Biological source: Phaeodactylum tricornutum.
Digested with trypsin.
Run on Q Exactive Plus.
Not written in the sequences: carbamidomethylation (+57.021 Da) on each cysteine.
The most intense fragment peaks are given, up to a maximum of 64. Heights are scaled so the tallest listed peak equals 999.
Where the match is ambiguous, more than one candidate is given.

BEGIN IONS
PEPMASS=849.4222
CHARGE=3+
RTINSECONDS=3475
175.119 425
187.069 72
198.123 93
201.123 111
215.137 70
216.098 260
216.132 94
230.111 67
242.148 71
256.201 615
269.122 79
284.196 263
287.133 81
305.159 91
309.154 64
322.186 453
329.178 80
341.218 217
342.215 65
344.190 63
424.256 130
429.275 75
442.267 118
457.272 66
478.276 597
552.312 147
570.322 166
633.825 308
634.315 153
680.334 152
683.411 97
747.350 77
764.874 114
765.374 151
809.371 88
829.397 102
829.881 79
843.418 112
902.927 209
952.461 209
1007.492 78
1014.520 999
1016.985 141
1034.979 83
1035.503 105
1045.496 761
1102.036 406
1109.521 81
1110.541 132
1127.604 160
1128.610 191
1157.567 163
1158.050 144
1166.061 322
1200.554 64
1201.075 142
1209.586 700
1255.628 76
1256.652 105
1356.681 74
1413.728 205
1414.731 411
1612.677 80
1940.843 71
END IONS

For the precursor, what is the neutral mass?
Take the m/z, subtract 1.00728, multiply what remains by 3, and you get 2545.245 Da.

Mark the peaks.
175.119 is y1 +R, 322.186 is y2 +F, 478.276 is y4 +GV, 680.334 is y6 +SD, 809.371 is y7 +E, 1110.541 is y10 +TSL, 633.825 is y11²⁺ +R, 764.874 is y13²⁺ +FD, 829.397 is y14²⁺ +E, 902.927 is y15²⁺ +F, 952.461 is y16²⁺ +V, 1016.985 is y17²⁺ +E, 1045.496 is y18²⁺ +G, 1102.036 is y19²⁺ +L, 1166.061 is y20²⁺ +Q, 1209.586 is y21²⁺ +S, 216.132 is b2 +KS, 344.190 is b3 +Q, 457.272 is b4 +L, 1034.979 is b18²⁺, 305.159 is y2-NH3, 1157.567 is y20-NH3²⁺, 1201.075 is y21-NH3²⁺, 198.123 is b2-H2O, 843.418 is prec-H2O³⁺, 187.069 is internal GE, 201.123 is internal SL, 216.098 is internal SQ, 242.148 is internal QL, 765.374 is y13²⁺+i

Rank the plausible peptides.
KSQLGEVFEFDRTSLESDGVFR
Chance of being right: 99%
Other possibilities: none in contention